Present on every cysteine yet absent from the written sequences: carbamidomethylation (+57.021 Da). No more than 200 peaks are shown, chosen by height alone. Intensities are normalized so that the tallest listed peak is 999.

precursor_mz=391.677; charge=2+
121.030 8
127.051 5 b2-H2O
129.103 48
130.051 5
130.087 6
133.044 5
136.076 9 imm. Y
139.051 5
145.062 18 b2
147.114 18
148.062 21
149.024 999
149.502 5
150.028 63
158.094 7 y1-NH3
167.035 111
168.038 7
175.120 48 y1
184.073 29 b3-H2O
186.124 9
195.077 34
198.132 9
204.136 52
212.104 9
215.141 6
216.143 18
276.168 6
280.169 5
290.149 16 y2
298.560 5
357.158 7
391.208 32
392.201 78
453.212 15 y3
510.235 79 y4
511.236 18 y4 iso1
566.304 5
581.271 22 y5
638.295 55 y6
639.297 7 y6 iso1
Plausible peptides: {"GSGAGYDR": "99%"}
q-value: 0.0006

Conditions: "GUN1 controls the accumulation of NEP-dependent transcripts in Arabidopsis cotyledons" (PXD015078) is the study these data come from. Species of origin: Arabidopsis thaliana. Recorded for this sample: strain: Col-0; genotype: wild type; material: seedlings (cotyledons); treatment: lincomycin; time: 6 days after sowing; extract: soluble protein fraction. enzyme=trypsin. Acquisition instrument: Q Exactive.